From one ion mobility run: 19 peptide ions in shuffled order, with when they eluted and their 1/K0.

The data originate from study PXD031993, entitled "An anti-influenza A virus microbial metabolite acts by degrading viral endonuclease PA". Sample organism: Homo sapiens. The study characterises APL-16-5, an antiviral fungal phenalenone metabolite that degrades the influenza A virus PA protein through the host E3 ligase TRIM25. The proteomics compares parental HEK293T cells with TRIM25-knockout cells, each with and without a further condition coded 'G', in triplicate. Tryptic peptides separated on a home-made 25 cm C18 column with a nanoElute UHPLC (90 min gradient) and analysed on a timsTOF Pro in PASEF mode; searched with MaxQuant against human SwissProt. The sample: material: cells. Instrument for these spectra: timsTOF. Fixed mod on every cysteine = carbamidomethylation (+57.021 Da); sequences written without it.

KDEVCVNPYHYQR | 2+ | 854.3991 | 17.7 min | 1.084
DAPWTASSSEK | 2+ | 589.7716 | 19.9 min | 0.890
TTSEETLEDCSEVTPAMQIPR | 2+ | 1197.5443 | 50.5 min | 1.247
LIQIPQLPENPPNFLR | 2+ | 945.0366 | 79.3 min | 1.159
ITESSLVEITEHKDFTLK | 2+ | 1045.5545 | 51.9 min | 1.309
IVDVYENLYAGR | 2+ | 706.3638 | 49.0 min | 1.002
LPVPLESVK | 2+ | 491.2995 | 44.0 min | 0.824
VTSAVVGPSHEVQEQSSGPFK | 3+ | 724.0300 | 29.0 min | 0.963
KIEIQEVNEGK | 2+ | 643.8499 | 11.8 min | 0.967
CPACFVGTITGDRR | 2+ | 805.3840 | 33.8 min | 1.077
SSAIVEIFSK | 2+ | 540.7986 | 54.0 min | 0.870
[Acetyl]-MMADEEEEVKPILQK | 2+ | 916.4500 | 55.8 min | 1.154
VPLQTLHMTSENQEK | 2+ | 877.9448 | 26.6 min | 1.128
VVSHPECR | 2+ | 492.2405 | 6.5 min | 0.872
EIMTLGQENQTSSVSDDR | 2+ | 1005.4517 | 32.9 min | 1.160
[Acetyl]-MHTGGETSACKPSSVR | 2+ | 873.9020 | 9.9 min | 1.152
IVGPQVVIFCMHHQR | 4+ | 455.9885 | 48.0 min | 0.771
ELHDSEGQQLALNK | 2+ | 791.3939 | 18.7 min | 1.036
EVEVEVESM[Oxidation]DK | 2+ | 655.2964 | 18.2 min | 0.937